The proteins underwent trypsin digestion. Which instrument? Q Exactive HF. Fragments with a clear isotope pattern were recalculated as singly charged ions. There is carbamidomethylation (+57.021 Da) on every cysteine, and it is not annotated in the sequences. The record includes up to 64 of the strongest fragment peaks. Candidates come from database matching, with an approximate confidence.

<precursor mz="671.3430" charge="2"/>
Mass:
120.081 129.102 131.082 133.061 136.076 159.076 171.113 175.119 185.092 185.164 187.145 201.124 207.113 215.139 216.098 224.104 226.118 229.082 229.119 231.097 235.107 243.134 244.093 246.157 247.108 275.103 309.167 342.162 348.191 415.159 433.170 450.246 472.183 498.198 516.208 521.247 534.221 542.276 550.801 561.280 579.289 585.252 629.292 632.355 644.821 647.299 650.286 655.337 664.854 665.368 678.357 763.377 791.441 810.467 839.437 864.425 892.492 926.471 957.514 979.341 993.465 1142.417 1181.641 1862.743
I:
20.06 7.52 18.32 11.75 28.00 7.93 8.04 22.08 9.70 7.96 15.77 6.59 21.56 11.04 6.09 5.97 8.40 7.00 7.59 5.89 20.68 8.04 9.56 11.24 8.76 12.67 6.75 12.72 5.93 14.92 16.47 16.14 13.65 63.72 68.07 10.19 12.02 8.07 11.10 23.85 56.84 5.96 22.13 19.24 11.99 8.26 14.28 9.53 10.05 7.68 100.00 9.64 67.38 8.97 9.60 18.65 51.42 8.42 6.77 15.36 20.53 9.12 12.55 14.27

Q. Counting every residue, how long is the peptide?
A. The peptide is 12 residues long.

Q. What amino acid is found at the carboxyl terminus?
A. That is arginine (R).

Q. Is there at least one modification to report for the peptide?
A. Yes; formylation on T8.

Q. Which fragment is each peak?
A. 175.119 -> y1, 246.157 -> y2, 450.246 -> y4, 579.289 -> y5, 678.357 -> y6, 791.441 -> y7, 892.492 -> y8, 561.280 -> y5-H2O, 275.103 -> b2-NH3, 433.170 -> b4-NH3, 534.221 -> b5-NH3, 647.299 -> b6-NH3, 131.082 -> internal GT-CO, 159.076 -> internal GT, 187.145 -> internal TL-CO, 201.124 -> internal VT[Formyl]-CO, 215.139 -> internal TL, 229.119 -> internal VT[Formyl], 120.081 -> immonium F, 136.076 -> immonium Y

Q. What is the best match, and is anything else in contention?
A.
1. QYGTTLVT[Formyl]GFAR [very likely]

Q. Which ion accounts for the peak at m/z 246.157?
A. The signal at m/z 246.157 is annotated y2: the last 2 residues (AR), charge 1+.

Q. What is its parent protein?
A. Methylcrotonoyl-CoA carboxylase beta chain, mitochondrial (MCCB, Q9LDD8), residues 374 to 385; the same sequence is also encoded elsewhere (other genes: 1).

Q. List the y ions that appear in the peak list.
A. y1, y2, y4, y5, y6, y7 and y8.